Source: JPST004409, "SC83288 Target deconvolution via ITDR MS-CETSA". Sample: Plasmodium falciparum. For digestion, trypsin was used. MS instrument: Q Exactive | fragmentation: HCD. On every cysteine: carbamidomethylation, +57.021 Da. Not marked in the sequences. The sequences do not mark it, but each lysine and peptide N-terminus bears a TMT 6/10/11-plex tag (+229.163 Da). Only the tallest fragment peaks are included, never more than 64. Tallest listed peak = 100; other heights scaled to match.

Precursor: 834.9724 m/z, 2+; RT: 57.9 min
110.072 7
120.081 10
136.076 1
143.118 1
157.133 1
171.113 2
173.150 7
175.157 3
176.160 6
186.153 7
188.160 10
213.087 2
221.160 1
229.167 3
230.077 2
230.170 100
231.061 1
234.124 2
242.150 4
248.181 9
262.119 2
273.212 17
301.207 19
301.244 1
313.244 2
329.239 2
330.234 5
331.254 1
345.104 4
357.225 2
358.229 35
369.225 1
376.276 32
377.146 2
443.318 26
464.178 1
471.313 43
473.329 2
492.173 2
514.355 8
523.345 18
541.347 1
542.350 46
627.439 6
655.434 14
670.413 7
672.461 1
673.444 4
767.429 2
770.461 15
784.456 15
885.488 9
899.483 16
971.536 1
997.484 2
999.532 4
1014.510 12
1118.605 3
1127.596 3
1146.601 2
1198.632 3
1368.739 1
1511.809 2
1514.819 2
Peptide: AGLALN(deam)DNFFK, 0.99
Calculated mass: 1667.9289 Da
Mass error: +0.8 ppm
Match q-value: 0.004
Observed mass: 1667.930 Da
Order taken from the database: none
Matched peaks: 120.081 imm. F; 143.118 internal-GL-28; 171.113 internal-GL; 230.077 internal-DN; 230.170 intact tag; 231.061 internal-N(deam)D; 234.124 internal-NF-28; 242.150 internal-GLA; 262.119 internal-NF; 273.212 a(1); 301.207 b(1); 330.234 a(2); 345.104 internal-N(deam)DN; 358.229 b(2); 376.276 y(1); 377.146 internal-DNF; 443.318 a(3); 471.313 b(3); 492.173 internal-N(deam)DNF; 514.355 a(4); 523.345 y(2); 542.350 b(4); 627.439 a(5); 655.434 b(5); 670.413 y(3); 767.429 y(4)-17; 770.461 b(6); 784.456 y(4); 885.488 b(7); 899.483 y(5); 971.536 a(8); 997.484 y(6)-17; 999.532 b(8); 1014.510 y(6); 1118.605 a(9); 1127.596 y(7); 1146.601 b(9); 1198.632 y(8); 1368.739 y(10)